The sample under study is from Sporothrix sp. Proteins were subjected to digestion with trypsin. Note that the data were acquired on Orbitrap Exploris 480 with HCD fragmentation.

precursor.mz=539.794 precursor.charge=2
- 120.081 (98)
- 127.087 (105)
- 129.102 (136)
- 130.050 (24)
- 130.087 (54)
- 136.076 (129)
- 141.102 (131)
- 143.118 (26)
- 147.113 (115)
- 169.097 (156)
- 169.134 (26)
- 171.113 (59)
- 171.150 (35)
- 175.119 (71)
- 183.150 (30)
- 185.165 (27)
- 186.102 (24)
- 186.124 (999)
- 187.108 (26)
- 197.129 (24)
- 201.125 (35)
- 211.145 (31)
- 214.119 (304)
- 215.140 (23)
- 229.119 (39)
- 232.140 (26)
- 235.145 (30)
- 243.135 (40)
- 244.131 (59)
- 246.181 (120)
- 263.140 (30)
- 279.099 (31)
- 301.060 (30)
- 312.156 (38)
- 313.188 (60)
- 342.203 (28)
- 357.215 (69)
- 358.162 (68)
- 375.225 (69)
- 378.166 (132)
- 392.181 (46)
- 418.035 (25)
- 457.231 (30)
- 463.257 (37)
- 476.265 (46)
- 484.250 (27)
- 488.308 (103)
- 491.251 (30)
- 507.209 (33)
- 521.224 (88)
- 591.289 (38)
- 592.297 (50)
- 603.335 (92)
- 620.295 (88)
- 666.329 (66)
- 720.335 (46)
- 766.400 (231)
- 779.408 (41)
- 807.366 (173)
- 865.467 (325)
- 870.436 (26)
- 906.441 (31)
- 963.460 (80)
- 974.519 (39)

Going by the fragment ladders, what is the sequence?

Precursor record: m/z 539.794 | charge 2+ | neutral mass 1077.573 Da.

Reading the y ions from the C-terminus, with water plus a proton (19.018) as the start:
y1 147.113: +128.095 = K
y2 246.181: +99.068 = V
y3 375.225: +129.044 = E
y4 488.308: +113.083 = L/I
y5 603.335: +115.027 = D
y6 766.400: +163.065 = Y
y7 865.467: +99.067 = V
Going from the last y ion to the whole peptide (MH+): 213.11 = possibly G + R, or N + V (order not shown)

b ladder, read from the N-terminal end, beginning with a proton (1.007):
b2 214.119: +213.112 = possibly G + R, or N + V (order not shown)
b3 313.188: +99.069 = V

Sequence with mass gaps: [213.112 Da]VYDLEVK. Mass does not tell L from I, so L stands for either.

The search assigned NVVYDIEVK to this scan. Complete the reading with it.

213.112: NV, 213.111 by calculation
Its calculated mass is 1077.571 Da, and the precursor gives 1077.573.

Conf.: 0.99
Annotation: 129.102 -> y1-H2O, 130.087 -> y1-NH3, 136.076 -> imm(Y), 147.113 -> y1, 186.124 -> a2, 201.125 -> internal DI-CO, 214.119 -> b2, 215.140 -> internal IE-CO, 229.119 -> internal DI, 235.145 -> internal VY-CO, 243.135 -> internal IE, 246.181 -> y2, 263.140 -> internal VY, 279.099 -> internal YD, 313.188 -> b3, 342.203 -> internal IEV, 357.215 -> y3-H2O, 358.162 -> internal DIE, 375.225 -> y3, 378.166 -> internal VYD, 392.181 -> internal YDI, 457.231 -> internal DIEV, 488.308 -> y4, 491.251 -> internal VYDI, 521.224 -> internal YDIE, 603.335 -> y5, 766.400 -> y6, 865.467 -> y7
Likely interfering peptide: LGVSEDMLGR (2+), giving 171.113 -> b2, 175.119 -> y1, 232.140 -> y2, 476.265 -> y4, 591.289 -> y5, 720.335 -> y6, 807.366 -> y7, 906.441 -> y8, 963.460 -> y9